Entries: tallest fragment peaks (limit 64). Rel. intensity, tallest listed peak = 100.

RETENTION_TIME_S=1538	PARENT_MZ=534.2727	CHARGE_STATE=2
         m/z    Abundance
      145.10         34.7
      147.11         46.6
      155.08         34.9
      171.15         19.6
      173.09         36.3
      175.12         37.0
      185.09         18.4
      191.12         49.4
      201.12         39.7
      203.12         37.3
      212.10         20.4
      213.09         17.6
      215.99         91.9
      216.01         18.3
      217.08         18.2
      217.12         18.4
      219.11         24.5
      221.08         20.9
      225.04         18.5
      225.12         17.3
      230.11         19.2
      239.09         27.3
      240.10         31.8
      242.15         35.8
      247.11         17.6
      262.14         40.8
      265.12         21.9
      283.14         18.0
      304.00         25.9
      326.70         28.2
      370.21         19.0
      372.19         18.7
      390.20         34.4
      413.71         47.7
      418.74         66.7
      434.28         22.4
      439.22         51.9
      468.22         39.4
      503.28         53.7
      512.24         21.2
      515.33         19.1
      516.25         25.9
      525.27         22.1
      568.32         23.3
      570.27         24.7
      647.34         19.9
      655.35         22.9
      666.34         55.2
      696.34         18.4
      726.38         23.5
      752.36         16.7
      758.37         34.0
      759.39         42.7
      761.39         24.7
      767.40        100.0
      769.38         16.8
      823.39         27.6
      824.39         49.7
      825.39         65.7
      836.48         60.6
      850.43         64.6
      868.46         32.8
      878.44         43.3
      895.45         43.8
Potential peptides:
1. ATQTYLQDK: secure, 99%
PTMs: none
Molecular formula: C46H74N12O17
Calculated mass: 1066.5295 Da
Precursor error: +1.3 ppm
Matched intensity: 28%
Backbone bonds with an ion: 7 of 8
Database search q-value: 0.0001
Protein match: YLP motif-containing protein 1 (YLPM1, E1BGC5)
Residues: 492-500
Species: Bos taurus
Measured neutral mass: 1066.531 Da
Assigned peaks: 145.10: a2; 147.11: y1; 155.08: b2-H2O; 173.09: b2; 262.14: y2; 283.14: b3-H2O; 372.19: y3-H2O; 390.20: y3; 439.22: y7-H2O^2; 503.28: y4; 525.27: precursor-H2O^2; 666.34: y5; 767.40: y6; 895.45: y7

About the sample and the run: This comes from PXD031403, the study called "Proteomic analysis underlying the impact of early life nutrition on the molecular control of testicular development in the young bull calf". This one is from Bos taurus. Recorded for this sample: material: testes parenchyma. Enzyme used for proteolysis: trypsin. Which instrument and fragmentation? Q Exactive and HCD.